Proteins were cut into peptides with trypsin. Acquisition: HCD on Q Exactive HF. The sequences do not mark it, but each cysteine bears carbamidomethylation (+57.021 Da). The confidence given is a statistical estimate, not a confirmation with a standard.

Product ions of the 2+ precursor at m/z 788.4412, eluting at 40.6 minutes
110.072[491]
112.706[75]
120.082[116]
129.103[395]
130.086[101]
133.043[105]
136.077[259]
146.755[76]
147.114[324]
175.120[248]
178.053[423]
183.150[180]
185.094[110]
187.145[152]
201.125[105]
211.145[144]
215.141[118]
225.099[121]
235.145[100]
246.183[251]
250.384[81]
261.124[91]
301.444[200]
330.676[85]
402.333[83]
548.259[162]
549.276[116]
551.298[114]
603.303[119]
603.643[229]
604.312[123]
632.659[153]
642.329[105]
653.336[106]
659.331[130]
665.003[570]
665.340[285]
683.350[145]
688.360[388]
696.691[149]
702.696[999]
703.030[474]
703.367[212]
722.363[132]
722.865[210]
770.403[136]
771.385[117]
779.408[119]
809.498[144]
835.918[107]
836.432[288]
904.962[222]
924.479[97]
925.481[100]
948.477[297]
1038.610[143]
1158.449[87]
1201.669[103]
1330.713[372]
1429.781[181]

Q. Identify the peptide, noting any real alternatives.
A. TLILRPDQTYEVK
Match confidence: 99%

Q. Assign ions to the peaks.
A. [(129.103, "y(1)-H2O"), (130.086, "y(1)-NH3"), (136.077, "immonium Y"), (147.114, "y(1)"), (187.145, "a(2)"), (215.141, "b(2)"), (246.183, "y(2)"), (809.498, "b(7)"), (1038.610, "b(9)"), (1201.669, "b(10)"), (1330.713, "b(11)"), (1429.781, "b(12)")]

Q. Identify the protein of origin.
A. Calreticulin (calr3a, Q6PE26), residues 173 to 185.

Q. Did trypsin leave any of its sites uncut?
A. Count: 0.

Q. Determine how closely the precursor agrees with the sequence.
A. The error is +0.7 ppm relative to the theoretical m/z of 788.4407.

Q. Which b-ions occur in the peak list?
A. b2, b7, b9, b10, b11 and b12.